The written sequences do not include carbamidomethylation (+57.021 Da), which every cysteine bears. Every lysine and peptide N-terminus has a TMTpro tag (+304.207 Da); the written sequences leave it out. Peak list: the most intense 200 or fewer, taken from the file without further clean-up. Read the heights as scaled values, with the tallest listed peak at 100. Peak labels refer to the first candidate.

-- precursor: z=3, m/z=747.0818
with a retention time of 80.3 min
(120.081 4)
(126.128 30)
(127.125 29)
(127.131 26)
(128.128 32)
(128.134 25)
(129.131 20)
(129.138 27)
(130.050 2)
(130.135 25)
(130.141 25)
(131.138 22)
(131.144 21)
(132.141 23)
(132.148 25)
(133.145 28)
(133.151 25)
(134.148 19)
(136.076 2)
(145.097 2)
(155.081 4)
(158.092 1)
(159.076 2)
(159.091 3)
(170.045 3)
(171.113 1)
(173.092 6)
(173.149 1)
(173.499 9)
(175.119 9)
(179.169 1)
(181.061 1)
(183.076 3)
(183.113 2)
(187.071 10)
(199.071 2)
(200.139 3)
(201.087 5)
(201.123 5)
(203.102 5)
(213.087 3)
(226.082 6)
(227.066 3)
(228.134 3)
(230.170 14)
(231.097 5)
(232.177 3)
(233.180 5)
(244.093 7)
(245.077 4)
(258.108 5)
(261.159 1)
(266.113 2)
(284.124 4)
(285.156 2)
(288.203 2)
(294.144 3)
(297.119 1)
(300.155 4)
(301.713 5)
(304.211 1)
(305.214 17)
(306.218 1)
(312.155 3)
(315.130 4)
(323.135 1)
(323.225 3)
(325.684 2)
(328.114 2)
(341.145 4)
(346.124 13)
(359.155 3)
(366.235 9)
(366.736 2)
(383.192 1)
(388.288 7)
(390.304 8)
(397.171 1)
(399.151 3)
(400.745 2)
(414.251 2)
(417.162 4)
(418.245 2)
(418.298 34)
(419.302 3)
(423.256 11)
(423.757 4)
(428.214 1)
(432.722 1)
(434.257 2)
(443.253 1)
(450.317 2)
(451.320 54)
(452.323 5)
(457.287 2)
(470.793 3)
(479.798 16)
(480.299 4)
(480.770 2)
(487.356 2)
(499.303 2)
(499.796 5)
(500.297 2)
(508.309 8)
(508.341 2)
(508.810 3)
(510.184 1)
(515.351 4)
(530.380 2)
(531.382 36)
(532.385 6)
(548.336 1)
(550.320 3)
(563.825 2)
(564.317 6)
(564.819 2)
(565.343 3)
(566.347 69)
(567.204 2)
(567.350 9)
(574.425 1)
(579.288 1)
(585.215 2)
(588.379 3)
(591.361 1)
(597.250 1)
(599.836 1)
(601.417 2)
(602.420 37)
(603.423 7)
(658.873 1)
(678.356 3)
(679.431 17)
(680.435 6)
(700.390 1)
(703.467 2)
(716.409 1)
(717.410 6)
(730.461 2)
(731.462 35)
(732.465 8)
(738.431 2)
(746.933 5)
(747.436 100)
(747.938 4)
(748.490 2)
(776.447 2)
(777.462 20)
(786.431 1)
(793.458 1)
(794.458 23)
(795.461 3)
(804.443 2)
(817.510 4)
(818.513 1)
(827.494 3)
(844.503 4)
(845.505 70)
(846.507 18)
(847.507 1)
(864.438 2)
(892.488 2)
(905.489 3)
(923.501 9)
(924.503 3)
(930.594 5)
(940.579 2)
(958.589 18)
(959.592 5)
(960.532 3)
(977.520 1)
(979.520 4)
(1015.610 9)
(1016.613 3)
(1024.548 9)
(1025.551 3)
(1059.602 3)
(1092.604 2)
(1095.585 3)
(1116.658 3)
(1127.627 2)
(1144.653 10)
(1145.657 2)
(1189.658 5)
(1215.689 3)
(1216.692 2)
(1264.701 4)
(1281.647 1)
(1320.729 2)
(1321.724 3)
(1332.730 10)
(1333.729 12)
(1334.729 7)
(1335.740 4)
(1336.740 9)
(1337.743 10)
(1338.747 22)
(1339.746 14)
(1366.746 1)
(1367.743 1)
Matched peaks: 451.32 y1+ +K, 566.35 y2+ +D, 679.43 y3+ +I, 794.46 y4+ +D, 923.50 y5+ +E, 1024.55 y6+ +T, 1095.59 y7+ +A, 1281.65 y9+ +GE, 418.30 b1+ +I, 531.38 b2+ +L, 602.42 b3+ +A, 731.46 b4+ +E, 845.51 b5+ +N, 958.59 b6+ +L, 1015.61 b7+ +G, 1144.65 b8+ +E, 1215.69 b9+ +A, 548.34 y2-H2O+, 776.45 y4-H2O+, 905.49 y5-H2O+, 827.49 b5-H2O+, 940.58 b6-H2O+, 1127.63 b8-NH3+, 390.30 a1+, 574.43 a3+, 703.47 a4+, 817.51 a5+, 930.59 a6+, 1116.66 a8+, 145.10 internal AT-CO, 155.08 internal AT-H2O, 159.08 internal GE-CO, 171.11 internal LG, 173.09 internal AT, 183.08 internal AE-H2O, 187.07 internal GE, 200.14 internal NL-CO, 201.09 internal AE, 203.10 internal TE-CO, 213.09 internal TE-H2O, 226.08 internal EN-H2O, 227.07 internal ED-H2O, 228.13 internal NL, 231.10 internal TE, 244.09 internal EN, 245.08 internal ED, 258.11 internal GEA, 285.16 internal NLG, 297.12 internal AEN-H2O, 300.16 internal LGE, 315.13 internal AEN, 328.11 internal TED-H2O, 346.12 internal TED, 359.16 internal GEAT, 417.16 internal ATED, 428.21 internal LAEN, 305.21 whole tag, 126.13 reporter ion, 127.13 reporter ion, 127.13 reporter ion, 128.13 reporter ion, 128.13 reporter ion, 129.13 reporter ion, 129.14 reporter ion, 130.14 reporter ion, 130.14 reporter ion, 131.14 reporter ion, 131.14 reporter ion, 132.14 reporter ion, 132.15 reporter ion, 133.15 reporter ion, 133.15 reporter ion, 134.15 reporter ion, 306.22 whole tag 13C, 419.30 b1+ 13C, 452.32 y1+ 13C, 532.39 b2+ 13C, 567.35 y2+ 13C, 603.42 b3+ 13C, 680.44 y3+ 13C, 732.47 b4+ 13C, 795.46 y4+ 13C, 818.51 a5+ 13C, 846.51 b5+ 13C, 847.51 b5+ 13C2, 924.50 y5+ 13C, 959.59 b6+ 13C, 1016.61 b7+ 13C, 1025.55 y6+ 13C, 1145.66 b8+ 13C, 1216.69 b9+ 13C
Best match: ILAENLGEATEDIDK (confidence 99%)
Modified residues: only the fixed ones
Formula: C85[13C]14H165N19[15N]4O34
Precursor mass error: -0.2 ppm
Share of listed intensity explained: 68%
Cleavages seen: 14 of 14
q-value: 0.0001
Organism: Rattus norvegicus
Precursor neutral mass: 2238.224 Da

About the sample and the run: The sample derives from Rattus norvegicus. Cleavage enzyme: trypsin. Acquisition details: instrument Orbitrap Fusion, fragmentation HCD.